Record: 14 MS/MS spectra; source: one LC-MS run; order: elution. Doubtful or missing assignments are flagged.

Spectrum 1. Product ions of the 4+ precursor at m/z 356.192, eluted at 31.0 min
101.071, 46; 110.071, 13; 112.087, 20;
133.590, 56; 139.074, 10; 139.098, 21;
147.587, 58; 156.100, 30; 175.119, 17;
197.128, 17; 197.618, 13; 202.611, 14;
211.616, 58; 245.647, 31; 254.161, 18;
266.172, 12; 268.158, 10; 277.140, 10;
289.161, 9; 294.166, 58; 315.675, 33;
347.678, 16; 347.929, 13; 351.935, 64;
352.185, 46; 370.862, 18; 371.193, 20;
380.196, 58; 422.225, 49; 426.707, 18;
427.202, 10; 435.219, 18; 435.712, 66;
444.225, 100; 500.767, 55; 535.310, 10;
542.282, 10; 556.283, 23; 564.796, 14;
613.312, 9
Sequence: RHQLQEANRNR
Confidence: 99%
Formula: C56H96N26O18 | Matched intensity: 78% | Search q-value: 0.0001 | Taxon: Mus musculus
Identified fragments: 175.119 y1, 289.161 y2, 315.675 y5^2+, 380.196 y6^2+, 444.225 y7^2+, 500.767 y8^2+, 564.796 y9^2+, 294.166 b2, 147.587 b2^2+, 422.225 b3, 211.616 b3^2+, 535.310 b4, 268.158 b4^2+, 542.282 y4-NH3, 613.312 y5-NH3, 371.193 y6-H2O^2+, 435.219 y7-H2O^2+, 435.712 y7-NH3^2+, 556.283 y9-NH3^2+, 277.140 b2-NH3, 139.074 b2-NH3^2+, 202.611 b3-H2O^2+, 266.172 a2, 351.935 precursor-NH3^4+, 101.071 imm. Q, 110.071 imm. H, 112.087 imm. R-NH3, 352.185 precursor-NH3^4+ 13C

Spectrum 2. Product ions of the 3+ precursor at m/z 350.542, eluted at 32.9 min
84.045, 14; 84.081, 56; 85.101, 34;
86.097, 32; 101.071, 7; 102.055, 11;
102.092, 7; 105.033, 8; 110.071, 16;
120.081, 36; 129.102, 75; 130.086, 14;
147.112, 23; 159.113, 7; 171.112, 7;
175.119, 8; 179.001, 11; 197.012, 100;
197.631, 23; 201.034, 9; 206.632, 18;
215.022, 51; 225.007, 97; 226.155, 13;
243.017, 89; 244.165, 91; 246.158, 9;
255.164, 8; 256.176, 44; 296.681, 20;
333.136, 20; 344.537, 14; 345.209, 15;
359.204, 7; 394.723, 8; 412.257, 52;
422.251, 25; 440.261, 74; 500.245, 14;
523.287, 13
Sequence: RVPSPTPAPK
Confidence: 99%
Formula: C47H80N14O13 | Matched intensity: 46% | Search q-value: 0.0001 | Taxon: Homo sapiens
Identified fragments: 147.112 y1, 244.165 y2, 412.257 y4, 206.632 y4^2+, 256.176 b2, 440.261 b4, 129.102 y1-H2O, 130.086 y1-NH3, 226.155 y2-H2O, 120.081 b2-NH3^2+, 422.251 b4-H2O, 359.204 b7-H2O^2+, 394.723 b8-H2O^2+, 344.537 precursor-H2O^3+, 84.081 imm. K-NH3

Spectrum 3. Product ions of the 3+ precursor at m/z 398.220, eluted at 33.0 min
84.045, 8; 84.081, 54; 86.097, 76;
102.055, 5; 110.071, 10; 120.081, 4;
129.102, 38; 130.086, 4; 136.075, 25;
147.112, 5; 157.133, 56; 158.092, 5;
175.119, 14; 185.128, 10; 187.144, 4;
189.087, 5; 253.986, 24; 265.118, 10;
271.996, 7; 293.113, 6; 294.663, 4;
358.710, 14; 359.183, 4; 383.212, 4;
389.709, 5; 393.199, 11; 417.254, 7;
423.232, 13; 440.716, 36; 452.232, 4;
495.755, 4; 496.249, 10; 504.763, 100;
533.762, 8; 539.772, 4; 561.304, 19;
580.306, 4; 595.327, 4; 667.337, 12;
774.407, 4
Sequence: ALYEAGERRK
Confidence: 99%
Formula: C51H85N17O16 | Matched intensity: 72% | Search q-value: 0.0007
Identified fragments: 147.112 y1, 358.710 y6^2+, 423.232 y7^2+, 504.763 y8^2+, 561.304 y9^2+, 185.128 b2, 129.102 y1-H2O, 130.086 y1-NH3, 495.755 y8-H2O^2+, 496.249 y8-NH3^2+, 157.133 a2, 265.118 int(YE-CO), 293.113 int(YE), 84.045 imm. E-H2O, 84.081 imm. K-NH3, 86.097 imm. L/I, 102.055 imm. E, 136.075 imm. Y

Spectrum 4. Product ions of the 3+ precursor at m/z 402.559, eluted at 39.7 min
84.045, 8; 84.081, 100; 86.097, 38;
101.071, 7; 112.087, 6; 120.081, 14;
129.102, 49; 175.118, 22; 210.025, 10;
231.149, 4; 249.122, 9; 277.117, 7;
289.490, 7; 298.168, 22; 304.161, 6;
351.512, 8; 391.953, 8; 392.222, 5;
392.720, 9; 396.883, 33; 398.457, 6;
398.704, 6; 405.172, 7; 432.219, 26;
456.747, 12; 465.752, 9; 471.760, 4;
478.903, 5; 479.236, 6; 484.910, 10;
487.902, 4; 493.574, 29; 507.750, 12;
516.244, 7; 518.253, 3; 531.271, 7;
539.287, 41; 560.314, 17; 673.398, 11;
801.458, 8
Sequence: KFEQLKQER
Confidence: 99%
Formula: C53H88N16O16 | Matched intensity: 66% | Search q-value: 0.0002
Identified fragments: 175.118 y1, 304.161 y2, 432.219 y3, 560.314 y4, 673.398 y5, 801.458 y6, 465.752 y7^2+, 539.287 y8^2+, 392.222 y6-H2O^2+, 392.720 y6-NH3^2+, 456.747 y7-H2O^2+, 516.244 b4-NH3, 396.883 precursor-NH3^3+, 249.122 int(FE-CO), 277.117 int(FE), 84.045 imm. E-H2O, 84.081 imm. K-NH3, 86.097 imm. L/I, 101.071 imm. Q, 112.087 imm. R-NH3, 120.081 imm. F

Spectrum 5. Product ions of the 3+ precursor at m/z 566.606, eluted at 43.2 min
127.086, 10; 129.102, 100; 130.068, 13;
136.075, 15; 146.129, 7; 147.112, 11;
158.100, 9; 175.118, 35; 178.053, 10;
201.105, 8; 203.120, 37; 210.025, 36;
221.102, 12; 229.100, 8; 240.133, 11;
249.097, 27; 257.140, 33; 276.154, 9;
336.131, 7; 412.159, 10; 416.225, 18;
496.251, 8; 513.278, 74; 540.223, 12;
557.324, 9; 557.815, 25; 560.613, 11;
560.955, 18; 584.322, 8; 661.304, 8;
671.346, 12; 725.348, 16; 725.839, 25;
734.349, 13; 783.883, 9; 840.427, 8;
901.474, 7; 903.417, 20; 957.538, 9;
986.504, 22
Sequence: [-17.0265]-QHYQKETESAPGSPR
Confidence: 90%
Formula: C72H108N22O26 | Matched intensity: 39% | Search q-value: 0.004
Identified fragments: 175.118 y1, 416.225 y4, 513.278 y5, 257.140 y5^2+, 584.322 y6, 671.346 y7, 725.348 y13^2+, 249.097 b2, 412.159 b3, 540.223 b4, 496.251 y5-NH3, 661.304 b12-H2O^2+, 221.102 a2, 136.075 imm. Y

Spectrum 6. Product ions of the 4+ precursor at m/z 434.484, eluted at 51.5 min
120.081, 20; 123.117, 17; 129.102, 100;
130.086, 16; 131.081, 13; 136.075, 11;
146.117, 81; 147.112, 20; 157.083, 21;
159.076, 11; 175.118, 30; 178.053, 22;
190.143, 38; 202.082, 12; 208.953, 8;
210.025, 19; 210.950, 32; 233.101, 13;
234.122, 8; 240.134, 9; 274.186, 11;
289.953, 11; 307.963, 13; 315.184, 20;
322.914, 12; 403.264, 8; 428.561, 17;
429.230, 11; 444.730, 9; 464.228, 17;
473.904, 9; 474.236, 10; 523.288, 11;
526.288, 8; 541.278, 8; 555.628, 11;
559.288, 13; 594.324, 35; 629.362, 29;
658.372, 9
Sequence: ASNFKPFAKDPEKQK
Confidence: 90%
Formula: C79H123N21O23 | Matched intensity: 39% | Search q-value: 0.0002 | Taxon: Homo sapiens
Identified fragments: 147.112 y1, 403.264 y3, 629.362 y5, 315.184 y5^2+, 594.324 y10^2+, 658.372 y11^2+, 526.288 y13^3+, 159.076 b2, 129.102 y1-H2O, 130.086 y1-NH3, 131.081 a2, 559.288 int(PFAKD), 120.081 imm. F

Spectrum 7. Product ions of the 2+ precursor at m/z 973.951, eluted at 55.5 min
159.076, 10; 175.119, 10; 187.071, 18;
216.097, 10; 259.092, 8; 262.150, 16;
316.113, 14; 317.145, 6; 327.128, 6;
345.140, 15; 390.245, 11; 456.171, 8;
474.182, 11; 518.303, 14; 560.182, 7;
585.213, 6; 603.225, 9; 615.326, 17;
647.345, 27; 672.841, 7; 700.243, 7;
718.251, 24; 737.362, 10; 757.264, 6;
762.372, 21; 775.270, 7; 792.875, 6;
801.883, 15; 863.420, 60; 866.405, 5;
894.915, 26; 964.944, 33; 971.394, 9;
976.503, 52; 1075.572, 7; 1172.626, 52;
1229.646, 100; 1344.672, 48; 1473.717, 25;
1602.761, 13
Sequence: SAGEEEDGPVLTDEQKSR
Confidence: 99%
Formula: C78H127N23O35 | Matched intensity: 99% | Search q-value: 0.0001 | Taxon: Homo sapiens
Identified fragments: 175.119 y1, 262.150 y2, 390.245 y3, 518.303 y4, 647.345 y5, 762.372 y6, 863.420 y7, 976.503 y8, 1075.572 y9, 1172.626 y10, 1229.646 y11, 615.326 y11^2+, 1344.672 y12, 672.841 y12^2+, 1473.717 y13, 737.362 y13^2+, 1602.761 y14, 801.883 y14^2+, 866.405 y15^2+, 894.915 y16^2+, 159.076 b2, 216.097 b3, 345.140 b4, 474.182 b5, 603.225 b6, 718.251 b7, 775.270 b8, 971.394 b10, 792.875 y14-H2O^2+, 327.128 b4-H2O, 456.171 b5-H2O, 585.213 b6-H2O, 700.243 b7-H2O, 757.264 b8-H2O, 317.145 a4, 964.944 precursor-H2O^2+, 187.071 int(GE), 259.092 int(EE), 316.113 int(GEE)

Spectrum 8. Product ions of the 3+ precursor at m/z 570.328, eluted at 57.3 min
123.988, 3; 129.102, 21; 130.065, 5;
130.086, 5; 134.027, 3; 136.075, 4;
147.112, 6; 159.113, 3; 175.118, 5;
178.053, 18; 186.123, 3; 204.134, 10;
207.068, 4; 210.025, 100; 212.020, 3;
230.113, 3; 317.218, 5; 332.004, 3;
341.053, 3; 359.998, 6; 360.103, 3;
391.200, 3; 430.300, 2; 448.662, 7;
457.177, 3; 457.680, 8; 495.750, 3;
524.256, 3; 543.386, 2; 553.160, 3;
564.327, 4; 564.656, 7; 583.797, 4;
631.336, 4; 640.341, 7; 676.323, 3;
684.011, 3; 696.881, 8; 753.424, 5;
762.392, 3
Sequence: [-17.0265]-QRQQKEEQKIILGK
Confidence: 99%
Formula: C74H129N23O23 | Matched intensity: 35% | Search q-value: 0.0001
Identified fragments: 147.112 y1, 204.134 y2, 317.218 y3, 159.113 y3^2+, 430.300 y4, 543.386 y5, 524.256 b4, 391.200 b6^2+, 583.797 b9^2+, 640.341 b10^2+, 696.881 b11^2+, 753.424 b12^2+, 129.102 y1-H2O, 130.086 y1-NH3, 186.123 y2-H2O, 631.336 b10-H2O^2+, 564.327 precursor-H2O^3+, 564.656 precursor-NH3^3+

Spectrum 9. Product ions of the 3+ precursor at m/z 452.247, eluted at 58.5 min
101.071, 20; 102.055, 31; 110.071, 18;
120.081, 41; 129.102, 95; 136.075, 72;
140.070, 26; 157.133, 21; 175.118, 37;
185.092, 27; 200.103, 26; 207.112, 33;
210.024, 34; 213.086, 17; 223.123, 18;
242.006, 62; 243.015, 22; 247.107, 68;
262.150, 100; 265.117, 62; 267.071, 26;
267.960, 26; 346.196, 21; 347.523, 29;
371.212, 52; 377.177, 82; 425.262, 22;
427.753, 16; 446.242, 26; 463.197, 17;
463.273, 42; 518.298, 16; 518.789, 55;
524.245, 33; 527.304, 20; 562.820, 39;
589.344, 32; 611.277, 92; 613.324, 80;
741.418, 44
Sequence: ETAQAIKGMHIR
Confidence: 99%
Formula: C57H99N19O17S | Matched intensity: 32% | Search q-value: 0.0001
Identified fragments: 175.118 y1, 425.262 y3, 613.324 y5, 741.418 y6, 371.212 y6^2+, 427.753 y7^2+, 463.273 y8^2+, 527.304 y9^2+, 562.820 y10^2+, 518.789 y9-NH3^2+, 213.086 b2-H2O, 102.055 a1, 446.242 precursor-H2O^3+, 101.071 imm. Q, 110.071 imm. H

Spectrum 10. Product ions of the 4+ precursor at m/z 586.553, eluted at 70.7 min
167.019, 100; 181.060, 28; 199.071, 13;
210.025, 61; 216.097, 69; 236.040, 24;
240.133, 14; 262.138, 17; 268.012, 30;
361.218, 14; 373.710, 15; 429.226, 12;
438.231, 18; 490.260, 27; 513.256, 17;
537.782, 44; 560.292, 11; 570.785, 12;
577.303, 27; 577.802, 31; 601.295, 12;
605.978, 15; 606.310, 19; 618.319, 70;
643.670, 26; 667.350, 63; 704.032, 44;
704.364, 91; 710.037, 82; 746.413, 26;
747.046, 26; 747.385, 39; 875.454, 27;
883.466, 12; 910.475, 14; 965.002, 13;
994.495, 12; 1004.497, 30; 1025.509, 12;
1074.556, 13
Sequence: SQQALQERDVAIEEKQEVSR
Confidence: 99%
Formula: C96H163N31O37 | Matched intensity: 45% | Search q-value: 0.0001 | Taxon: Homo sapiens
Identified fragments: 361.218 y3, 490.260 y4, 618.319 y5, 746.413 y6, 373.710 y6^2+, 875.454 y7, 438.231 y7^2+, 1004.497 y8, 605.978 y15^3+, 965.002 y16^2+, 643.670 y16^3+, 667.350 y17^3+, 710.037 y18^3+, 216.097 b2, 601.295 y5-NH3, 429.226 y7-H2O^2+, 199.071 b2-NH3, 606.310 y15^3+ 13C

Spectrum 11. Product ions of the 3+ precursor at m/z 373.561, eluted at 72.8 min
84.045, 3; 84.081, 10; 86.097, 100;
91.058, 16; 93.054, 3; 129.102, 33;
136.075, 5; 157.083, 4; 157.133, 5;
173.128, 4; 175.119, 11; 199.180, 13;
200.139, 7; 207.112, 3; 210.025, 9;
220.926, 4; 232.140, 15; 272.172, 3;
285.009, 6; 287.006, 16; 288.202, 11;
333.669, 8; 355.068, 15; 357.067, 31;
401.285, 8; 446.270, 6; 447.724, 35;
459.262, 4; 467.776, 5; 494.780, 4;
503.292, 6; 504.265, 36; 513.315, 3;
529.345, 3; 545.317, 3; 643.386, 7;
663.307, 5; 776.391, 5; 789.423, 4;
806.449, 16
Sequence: LAKYNQLLR
Confidence: 50%
Runners-up: LAKYNQILR 50%
Identified fragments under the best match: 175.119 y1, 288.202 y2, 401.285 y3, 529.345 y4, 643.386 y5, 806.449 y6, 467.776 y7^2+, 503.292 y8^2+, 789.423 y6-NH3, 494.780 y8-NH3^2+, 459.262 b4-NH3, 157.133 a2, 84.045 imm. Q-NH3, 84.081 imm. K-NH3, 86.097 imm. L/I, 136.075 imm. Y

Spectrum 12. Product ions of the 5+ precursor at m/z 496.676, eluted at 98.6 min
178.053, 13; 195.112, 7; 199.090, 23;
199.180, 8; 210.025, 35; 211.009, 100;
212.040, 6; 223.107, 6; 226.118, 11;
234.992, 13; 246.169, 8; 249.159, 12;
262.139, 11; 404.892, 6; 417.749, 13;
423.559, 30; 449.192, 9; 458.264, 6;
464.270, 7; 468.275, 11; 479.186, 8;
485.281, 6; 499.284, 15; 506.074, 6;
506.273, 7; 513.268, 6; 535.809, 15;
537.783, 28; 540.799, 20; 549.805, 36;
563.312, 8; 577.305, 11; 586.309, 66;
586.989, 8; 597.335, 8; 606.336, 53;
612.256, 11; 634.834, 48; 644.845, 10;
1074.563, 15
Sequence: GRPKAPQVYTIPPPKEQMAKDK
Confidence: 90%
Formula: C111H183N31O31S | Matched intensity: 44% | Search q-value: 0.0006
Identified fragments: 262.139 y2, 1074.563 y9, 537.783 y9^2+, 586.309 y10^2+, 634.834 y11^2+, 423.559 y11^3+, 417.749 b8^2+, 499.284 b9^2+, 549.805 b10^2+, 577.305 y10-H2O^2+, 540.799 b10-H2O^2+, 597.335 b11-H2O^2+, 195.112 int(PP), 226.118 int(PQ)

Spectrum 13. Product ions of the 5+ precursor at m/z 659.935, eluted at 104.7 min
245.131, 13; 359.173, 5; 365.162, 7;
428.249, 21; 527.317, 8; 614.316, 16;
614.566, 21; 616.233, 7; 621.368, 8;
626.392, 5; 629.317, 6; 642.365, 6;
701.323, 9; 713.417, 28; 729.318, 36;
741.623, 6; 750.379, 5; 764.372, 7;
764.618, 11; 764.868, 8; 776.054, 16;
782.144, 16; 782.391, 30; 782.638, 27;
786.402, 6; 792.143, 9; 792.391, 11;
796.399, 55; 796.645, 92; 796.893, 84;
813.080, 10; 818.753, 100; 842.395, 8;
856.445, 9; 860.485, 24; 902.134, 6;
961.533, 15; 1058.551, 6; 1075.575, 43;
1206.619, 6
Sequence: LGYEEHIPGQTRDWNEELQTTRELPRK
Confidence: 60%
Identified fragments: 621.368 y10^2+, 786.402 y19^3+, 818.753 y20^3+, 856.445 y21^3+, 902.134 y22^3+, 729.318 b6, 365.162 b6^2+, 842.395 b7, 701.323 a6

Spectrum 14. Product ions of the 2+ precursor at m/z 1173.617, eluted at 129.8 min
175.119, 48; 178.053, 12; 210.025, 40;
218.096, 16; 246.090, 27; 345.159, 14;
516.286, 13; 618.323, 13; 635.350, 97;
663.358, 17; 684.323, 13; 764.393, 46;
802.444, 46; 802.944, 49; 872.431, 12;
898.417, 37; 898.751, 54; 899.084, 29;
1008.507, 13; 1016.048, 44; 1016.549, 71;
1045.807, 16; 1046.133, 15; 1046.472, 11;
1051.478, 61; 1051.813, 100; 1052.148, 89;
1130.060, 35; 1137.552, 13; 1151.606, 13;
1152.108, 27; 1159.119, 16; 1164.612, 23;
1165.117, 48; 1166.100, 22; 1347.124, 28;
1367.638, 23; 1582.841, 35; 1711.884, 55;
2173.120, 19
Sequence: SVEGLQEGSVLRVVEEPYTVR
Confidence: 90%
Formula: C102H168N28O35 | Matched intensity: 42% | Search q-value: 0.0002
Identified fragments: 175.119 y1, 635.350 y5, 764.393 y6, 802.444 y14^2+, 1016.048 y18^2+, 1582.841 b15, 1711.884 b16, 618.323 y5-NH3, 1164.612 precursor-H2O^2+, 802.944 y14^2+ 13C, 1016.549 y18^2+ 13C, 1165.117 precursor-H2O^2+ 13C

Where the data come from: The study's record names Homo sapiens and Mus musculus. Digestion: trypsin. Spectra were acquired on Q Exactive.